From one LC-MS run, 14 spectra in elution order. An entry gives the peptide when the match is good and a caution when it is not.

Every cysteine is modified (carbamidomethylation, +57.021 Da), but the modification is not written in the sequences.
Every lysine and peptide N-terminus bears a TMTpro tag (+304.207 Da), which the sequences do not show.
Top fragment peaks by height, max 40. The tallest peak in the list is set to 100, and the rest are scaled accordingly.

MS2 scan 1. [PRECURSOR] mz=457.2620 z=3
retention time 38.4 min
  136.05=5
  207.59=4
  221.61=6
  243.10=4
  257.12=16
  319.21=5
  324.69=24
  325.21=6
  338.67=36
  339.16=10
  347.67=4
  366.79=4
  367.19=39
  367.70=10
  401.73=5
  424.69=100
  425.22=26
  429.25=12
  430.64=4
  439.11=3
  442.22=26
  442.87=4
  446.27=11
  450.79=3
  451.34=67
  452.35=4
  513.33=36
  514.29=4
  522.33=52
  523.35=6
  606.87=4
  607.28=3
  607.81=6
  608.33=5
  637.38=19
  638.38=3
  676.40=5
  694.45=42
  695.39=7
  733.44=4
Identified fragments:
136.05 → immonium Y
221.61 → b1²⁺
257.12 → b2²⁺
319.21 → y3²⁺
338.67 → b3²⁺
347.67 → y4²⁺
367.19 → b4²⁺
424.69 → b5²⁺
429.25 → y5²⁺
442.22 → b1
451.34 → y1
452.35 → y1 M+1
513.33 → b2
514.29 → b2 M+1
522.33 → y2
523.35 → y2 M+1
637.38 → y3
638.38 → y3 M+1
676.40 → b3
694.45 → y4
695.39 → y4 M+1
733.44 → b4
Best candidate: HAYGN[+0.9840]AK (confidence 99%)
Error: -0.4 ppm; Matched intensity: 79%; Protein's organism: Streptomyces formicae

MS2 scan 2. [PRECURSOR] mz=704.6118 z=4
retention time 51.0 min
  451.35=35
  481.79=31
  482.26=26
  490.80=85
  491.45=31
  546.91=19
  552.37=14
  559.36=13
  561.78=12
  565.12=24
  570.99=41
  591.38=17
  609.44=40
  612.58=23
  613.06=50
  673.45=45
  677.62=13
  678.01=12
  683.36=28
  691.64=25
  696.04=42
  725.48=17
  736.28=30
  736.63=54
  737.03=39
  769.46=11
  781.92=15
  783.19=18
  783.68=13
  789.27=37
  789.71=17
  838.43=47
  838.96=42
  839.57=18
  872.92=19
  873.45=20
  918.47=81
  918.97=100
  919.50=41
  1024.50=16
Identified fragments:
451.35 → y1
490.80 → y6²⁺
546.91 → b7²⁺
552.37 → y2
570.99 → y7²⁺
591.38 → y3-H2O
609.44 → y3
683.36 → b16³⁺
736.63 → b17³⁺
769.46 → y4
781.92 → b12²⁺
789.27 → b19³⁺
838.43 → b13²⁺
918.47 → b14²⁺
1024.50 → b16²⁺
Best candidate: HNRPPAN[+0.9840]GLADINCPNCGTK (confidence 70%); alternatively HN[+0.9840]RPPANGLADINCPNCGTK (confidence 15%)
The site of the modification is ambiguous.
Protein's organism: Streptomyces formicae

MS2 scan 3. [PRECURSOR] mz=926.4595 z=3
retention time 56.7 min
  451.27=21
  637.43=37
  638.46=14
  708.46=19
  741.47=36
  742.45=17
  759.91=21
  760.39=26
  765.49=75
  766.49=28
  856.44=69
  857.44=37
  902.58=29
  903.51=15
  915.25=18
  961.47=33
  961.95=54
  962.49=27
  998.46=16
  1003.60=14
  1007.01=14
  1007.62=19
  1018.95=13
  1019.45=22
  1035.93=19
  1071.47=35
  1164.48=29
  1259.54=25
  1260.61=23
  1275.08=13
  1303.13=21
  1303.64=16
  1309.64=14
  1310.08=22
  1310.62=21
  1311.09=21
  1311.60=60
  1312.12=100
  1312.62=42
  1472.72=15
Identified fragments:
451.27 → y1 or a2
637.43 → y2
638.46 → y2 M+1
708.46 → y3
741.47 → b4
742.45 → b4 M+1
760.39 → y11²⁺
765.49 → y4
766.49 → y4 M+1
856.44 → b5
857.44 → b5 M+1
902.58 → y5
903.51 → y5 M+1
961.95 → y16²⁺
1003.60 → y6
1007.01 → b17²⁺
1019.45 → y17²⁺
1035.93 → b18²⁺
1071.47 → b19²⁺
1164.48 → b20²⁺
1259.54 → b10
1260.61 → b10 M+1
1472.72 → b12
Best candidate: SSYVN[+0.9840]GSSGDNVNSTTHGAWK (confidence 98%)
Error: +0.6 ppm; Matched intensity: 59%; Protein's organism: Streptomyces formicae

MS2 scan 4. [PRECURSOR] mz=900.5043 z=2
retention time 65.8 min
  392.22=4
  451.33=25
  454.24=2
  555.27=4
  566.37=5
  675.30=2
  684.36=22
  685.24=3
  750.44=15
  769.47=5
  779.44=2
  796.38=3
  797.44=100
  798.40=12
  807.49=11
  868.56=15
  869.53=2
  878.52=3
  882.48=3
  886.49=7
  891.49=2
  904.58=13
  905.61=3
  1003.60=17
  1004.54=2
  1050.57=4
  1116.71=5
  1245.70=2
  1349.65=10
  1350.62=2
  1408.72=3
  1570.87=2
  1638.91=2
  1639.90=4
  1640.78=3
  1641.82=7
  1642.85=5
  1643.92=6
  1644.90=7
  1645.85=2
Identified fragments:
392.22 → b1
451.33 → y1
555.27 → b2
566.37 → y2
684.36 → b3
685.24 → b3 M+1
750.44 → y4
769.47 → a4
779.44 → b4-H2O
797.44 → b4
798.40 → b4 M+1
807.49 → y5
868.56 → a5
878.52 → b5-H2O
886.49 → y6-H2O
891.49 → prec-H2O²⁺
904.58 → y6
905.61 → y6 M+1
1003.60 → y7
1004.54 → y7 M+1
1050.57 → b7
1116.71 → y8
1245.70 → y9
1349.65 → b10
1350.62 → b10 M+1
1408.72 → y10
Best candidate: SYEIVPGPSN[+0.9840]K (confidence 99%)
Error: -1.2 ppm; Matched intensity: 86%; Protein's organism: Streptomyces formicae

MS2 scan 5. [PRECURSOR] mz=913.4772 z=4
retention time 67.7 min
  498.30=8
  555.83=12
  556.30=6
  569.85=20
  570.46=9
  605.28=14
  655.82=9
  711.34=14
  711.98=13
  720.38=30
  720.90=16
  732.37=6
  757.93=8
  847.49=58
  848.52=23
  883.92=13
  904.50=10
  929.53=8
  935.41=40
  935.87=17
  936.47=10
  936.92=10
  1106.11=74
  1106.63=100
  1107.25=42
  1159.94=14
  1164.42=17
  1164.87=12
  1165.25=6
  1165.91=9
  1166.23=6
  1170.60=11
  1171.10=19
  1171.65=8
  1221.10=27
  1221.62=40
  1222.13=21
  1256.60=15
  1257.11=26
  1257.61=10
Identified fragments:
569.85 → b8²⁺
605.28 → b9²⁺
655.82 → b10²⁺
720.38 → b11²⁺
732.37 → b4
757.93 → y15²⁺
847.49 → b5
848.52 → b5 M+1
883.92 → y26³⁺
904.50 → b6
935.41 → y28³⁺
1106.11 → y22²⁺
1164.42 → y12
1171.10 → y23²⁺
1221.62 → y24²⁺
1257.11 → y25²⁺
Best candidate: LGAWDGPHATEPLETGAQPPRPASGEAVLAGHR at M+1 (confidence 90%)
Matched intensity: 50%; Protein's organism: Streptomyces formicae

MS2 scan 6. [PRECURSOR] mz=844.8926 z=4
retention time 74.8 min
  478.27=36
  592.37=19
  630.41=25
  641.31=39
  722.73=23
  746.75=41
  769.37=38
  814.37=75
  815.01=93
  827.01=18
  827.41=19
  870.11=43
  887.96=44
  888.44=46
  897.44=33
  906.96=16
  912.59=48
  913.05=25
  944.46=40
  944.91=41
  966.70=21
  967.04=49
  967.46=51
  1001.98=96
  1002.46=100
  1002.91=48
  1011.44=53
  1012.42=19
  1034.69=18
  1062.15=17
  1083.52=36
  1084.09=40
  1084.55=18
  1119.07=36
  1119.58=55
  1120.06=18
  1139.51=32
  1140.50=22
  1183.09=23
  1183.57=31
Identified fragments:
478.27 → y4
641.31 → y5
769.37 → y6
814.37 → b14²⁺
887.96 → b15²⁺
897.44 → y7
944.91 → b16²⁺
1002.46 → b17²⁺
1011.44 → y8
1012.42 → y8 M+1
1083.52 → b18²⁺
1119.07 → b19²⁺
1139.51 → y9
1140.50 → y9 M+1
1183.09 → b20²⁺
Best candidate: GSYASTDGHGGGYIFLDYAQNQQYDSTR at M+1 (confidence 90%)
Matched intensity: 41%; Protein's organism: Streptomyces formicae

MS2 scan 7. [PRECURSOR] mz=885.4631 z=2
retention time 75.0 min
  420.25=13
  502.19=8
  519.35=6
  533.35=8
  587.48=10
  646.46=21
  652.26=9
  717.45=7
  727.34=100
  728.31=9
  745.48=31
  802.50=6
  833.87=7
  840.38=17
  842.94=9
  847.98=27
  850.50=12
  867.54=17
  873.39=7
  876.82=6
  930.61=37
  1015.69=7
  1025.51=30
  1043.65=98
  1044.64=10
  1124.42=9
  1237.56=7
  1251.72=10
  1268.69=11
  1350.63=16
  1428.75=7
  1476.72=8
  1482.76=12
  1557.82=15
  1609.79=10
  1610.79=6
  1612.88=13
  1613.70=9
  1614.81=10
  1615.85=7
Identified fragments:
420.25 → b1
502.19 → y4
533.35 → b2
646.46 → b3
717.45 → a4
727.34 → y7
728.31 → y7 M+1
745.48 → b4
802.50 → b5
840.38 → y8
847.98 → b13²⁺
930.61 → b6
1015.69 → a7
1025.51 → y10
1043.65 → b7
1044.64 → b7 M+1
1124.42 → y11
1237.56 → y12
1251.72 → b10-NH3
1268.69 → b10
1350.63 → y13
1428.75 → b11
1557.82 → b12
Best candidate: DILVGQLPGACEHG (confidence 99%)
Error: +0.8 ppm; Matched intensity: 76%; Protein's organism: Streptomyces formicae

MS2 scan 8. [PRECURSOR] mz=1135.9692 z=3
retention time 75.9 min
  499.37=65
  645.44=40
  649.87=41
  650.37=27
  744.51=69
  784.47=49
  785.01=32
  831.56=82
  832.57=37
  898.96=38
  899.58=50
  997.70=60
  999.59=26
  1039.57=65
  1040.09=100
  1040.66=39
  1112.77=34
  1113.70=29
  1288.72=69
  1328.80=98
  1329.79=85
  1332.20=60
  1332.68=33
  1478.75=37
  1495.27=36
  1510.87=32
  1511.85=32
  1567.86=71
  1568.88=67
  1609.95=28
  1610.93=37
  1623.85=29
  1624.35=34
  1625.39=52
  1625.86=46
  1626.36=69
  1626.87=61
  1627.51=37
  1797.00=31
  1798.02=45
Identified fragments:
499.37 → b2-H2O or y4²⁺
645.44 → b3
649.87 → y6²⁺
744.51 → b4
784.47 → y9²⁺
831.56 → b5
832.57 → b5 M+1
997.70 → y4
999.59 → b7
1039.57 → y14²⁺
1112.77 → y5
1328.80 → b10
1329.79 → b10 M+1
1332.20 → y20²⁺
1495.27 → y23²⁺
1510.87 → y8
1511.85 → y8 M+1
1567.86 → y9
1568.88 → y9 M+1
1609.95 → b13
1797.00 → y11
Best candidate: LVQVSPANTNPALTQGPDWN[+0.9840]GGKK (confidence 98%)
Error: -0.5 ppm; Matched intensity: 56%; Protein's organism: Streptomyces formicae

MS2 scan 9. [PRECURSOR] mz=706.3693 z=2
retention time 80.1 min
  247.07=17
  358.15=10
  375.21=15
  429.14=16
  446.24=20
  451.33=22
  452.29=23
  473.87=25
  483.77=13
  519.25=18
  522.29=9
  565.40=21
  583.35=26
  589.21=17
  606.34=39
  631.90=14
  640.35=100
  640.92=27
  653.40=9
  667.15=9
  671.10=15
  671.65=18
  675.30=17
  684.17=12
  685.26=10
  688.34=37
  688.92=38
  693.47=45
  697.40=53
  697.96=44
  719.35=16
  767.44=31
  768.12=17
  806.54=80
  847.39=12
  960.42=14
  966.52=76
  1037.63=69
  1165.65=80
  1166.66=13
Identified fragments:
247.07 → y2
358.15 → y3-NH3
375.21 → y3
429.14 → y4-NH3
446.24 → y4
452.29 → b1
565.40 → b2
589.21 → y5-NH3
606.34 → y5
675.30 → b3-H2O
693.47 → b3
697.40 → prec-H2O²⁺
719.35 → y6
806.54 → b4
847.39 → y7
960.42 → y8
966.52 → b5
1037.63 → b6
1165.65 → b7
1166.66 → b7 M+1
Best candidate: FLQLCAQNN (confidence 99%)
Error: -0.7 ppm; Matched intensity: 57%

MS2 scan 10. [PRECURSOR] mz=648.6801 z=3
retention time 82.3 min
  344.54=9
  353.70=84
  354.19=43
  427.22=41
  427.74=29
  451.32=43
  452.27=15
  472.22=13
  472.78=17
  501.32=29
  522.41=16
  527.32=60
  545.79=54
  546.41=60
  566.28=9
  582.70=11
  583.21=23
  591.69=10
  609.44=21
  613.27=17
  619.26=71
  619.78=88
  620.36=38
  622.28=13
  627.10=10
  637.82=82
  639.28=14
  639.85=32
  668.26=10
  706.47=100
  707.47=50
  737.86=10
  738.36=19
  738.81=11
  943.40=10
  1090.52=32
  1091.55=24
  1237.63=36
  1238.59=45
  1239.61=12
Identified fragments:
353.70 → y4²⁺
427.22 → y5²⁺
451.32 → y1
452.27 → y1 M+1
472.22 → b6²⁺
522.41 → y2
545.79 → b7²⁺
609.44 → y3
619.78 → b8²⁺
668.26 → b9²⁺
706.47 → y4
707.47 → y4 M+1
737.86 → b11-H2O²⁺
943.40 → b6
1090.52 → b7
1091.55 → b7 M+1
1237.63 → b8
Best candidate: TFGM[+15.9949]DAFFPSAK at M+1 (confidence 75%); alternatively TFGMDSFFPSAK at M+1 (confidence 25%)
Another sequence also explains some of the peaks.

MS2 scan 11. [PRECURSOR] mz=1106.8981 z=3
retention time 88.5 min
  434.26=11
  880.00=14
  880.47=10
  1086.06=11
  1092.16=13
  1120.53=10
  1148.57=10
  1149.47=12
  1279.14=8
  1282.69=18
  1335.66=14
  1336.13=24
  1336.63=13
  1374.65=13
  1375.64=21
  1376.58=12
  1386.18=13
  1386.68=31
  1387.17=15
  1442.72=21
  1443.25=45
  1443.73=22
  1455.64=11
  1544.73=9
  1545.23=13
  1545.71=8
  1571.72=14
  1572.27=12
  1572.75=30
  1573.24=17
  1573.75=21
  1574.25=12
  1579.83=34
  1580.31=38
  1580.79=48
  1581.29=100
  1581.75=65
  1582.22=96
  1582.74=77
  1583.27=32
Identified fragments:
434.26 → b1
1086.06 → b19²⁺
1120.53 → b9
1148.57 → y9
1336.13 → y25²⁺
1374.65 → y11
1386.18 → y26²⁺
1442.72 → y27²⁺
1455.64 → b25²⁺
1572.75 → b27²⁺
Best candidate: ELTGGN[+0.9840]GADVVIEAVGRPETYEQAFYAR at M+1 (confidence 70%); alternatively ELTGGNGADVVIEAVGRPETYEQAFYAR at M+2 (confidence 5%); alternatively ELTGGNGADVVIEAVGRPETYEQ[+0.9840]AFYAR at M+1 (confidence 5%)
Either deamidation, or the instrument picked a heavier isotope.
Protein's organism: Streptomyces formicae

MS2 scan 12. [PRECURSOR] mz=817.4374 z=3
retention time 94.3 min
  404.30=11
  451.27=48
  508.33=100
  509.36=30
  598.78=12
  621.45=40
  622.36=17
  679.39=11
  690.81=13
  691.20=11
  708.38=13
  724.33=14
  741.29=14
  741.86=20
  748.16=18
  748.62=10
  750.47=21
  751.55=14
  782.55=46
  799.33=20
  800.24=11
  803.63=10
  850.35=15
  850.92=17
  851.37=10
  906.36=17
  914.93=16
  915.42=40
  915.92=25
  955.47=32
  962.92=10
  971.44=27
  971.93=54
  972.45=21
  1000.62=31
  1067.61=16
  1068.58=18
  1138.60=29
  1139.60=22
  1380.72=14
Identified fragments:
404.30 → b1
451.27 → y1
508.33 → y2
509.36 → y2 M+1
598.78 → b9²⁺
621.45 → y3
622.36 → y3 M+1
741.86 → b13²⁺
748.62 → y13²⁺
750.47 → y4
850.92 → b15²⁺
906.36 → b16-H2O²⁺
915.42 → b16²⁺
955.47 → b6
962.92 → b17-H2O²⁺
971.93 → b17²⁺
1000.62 → b18²⁺
1068.58 → b7
Best candidate: VAMN[+0.9840]SFLAGGGDGFAELGK (confidence 80%)

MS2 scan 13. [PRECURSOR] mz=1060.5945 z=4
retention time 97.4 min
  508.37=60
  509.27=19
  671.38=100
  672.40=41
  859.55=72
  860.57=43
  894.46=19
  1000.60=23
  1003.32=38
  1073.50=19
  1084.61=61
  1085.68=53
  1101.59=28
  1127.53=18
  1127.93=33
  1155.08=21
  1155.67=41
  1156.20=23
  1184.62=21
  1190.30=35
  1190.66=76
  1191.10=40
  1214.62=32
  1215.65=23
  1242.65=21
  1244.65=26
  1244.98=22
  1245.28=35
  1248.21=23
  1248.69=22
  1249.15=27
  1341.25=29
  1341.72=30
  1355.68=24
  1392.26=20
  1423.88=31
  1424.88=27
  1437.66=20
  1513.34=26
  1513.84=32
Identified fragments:
508.37 → y2
509.27 → y2 M+1
671.38 → y3
672.40 → y3 M+1
859.55 → b5
860.57 → b5 M+1
1000.60 → y6
1084.61 → b7
1085.68 → b7 M+1
1101.59 → y7
1127.53 → y25³⁺
1155.67 → b15²⁺
1214.62 → y8
1215.65 → y8 M+1
1248.21 → b16²⁺
1341.25 → b18²⁺
1423.88 → b10
1424.88 → b10 M+1
1513.34 → b22²⁺
Best candidate: IVTQLPQPEIPKDQIWNATGSVLTDDVYGK at M+1 (confidence 75%)

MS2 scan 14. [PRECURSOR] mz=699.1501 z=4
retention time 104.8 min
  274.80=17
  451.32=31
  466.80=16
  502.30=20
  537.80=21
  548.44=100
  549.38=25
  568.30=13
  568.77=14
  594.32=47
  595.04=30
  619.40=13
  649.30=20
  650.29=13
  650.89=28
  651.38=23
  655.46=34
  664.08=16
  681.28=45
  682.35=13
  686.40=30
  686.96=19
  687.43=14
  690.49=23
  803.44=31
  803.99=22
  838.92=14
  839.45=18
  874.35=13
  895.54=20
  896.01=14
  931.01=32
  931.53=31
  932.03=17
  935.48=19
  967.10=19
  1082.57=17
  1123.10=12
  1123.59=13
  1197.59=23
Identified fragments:
274.80 → y2²⁺
451.32 → y1
466.80 → y7²⁺
502.30 → y8²⁺ or b6²⁺
548.44 → y2
549.38 → y2 M+1
594.32 → y10²⁺ or b8²⁺
619.40 → y3
686.40 → b10²⁺
803.44 → y14²⁺ or b12²⁺
839.45 → b13²⁺
874.35 → b5
895.54 → y16²⁺ or b14²⁺
931.01 → b15²⁺
1123.59 → b20²⁺
Best candidate: QALEQEALLAYAAIAAGANAPK at M+1 (confidence 60%); alternatively QALEQEALLAYAAIAAGAN[+0.9840]APK (confidence 30%)
Either deamidation, or the instrument picked a heavier isotope.

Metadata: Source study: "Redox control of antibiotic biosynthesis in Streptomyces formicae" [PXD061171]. This sample is of Streptomyces formicae origin. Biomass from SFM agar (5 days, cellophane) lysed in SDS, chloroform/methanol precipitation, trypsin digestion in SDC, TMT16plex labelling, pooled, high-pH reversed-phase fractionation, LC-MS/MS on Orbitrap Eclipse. Sample conditions: material: whole-cell biomass; medium: SFM agar; time: 5 days growth. Peptides were produced with trypsin as the protease. MS/MS on Orbitrap Eclipse, fragmentation by CID. Fragment masses are of low resolution, good to about 0.5 m/z.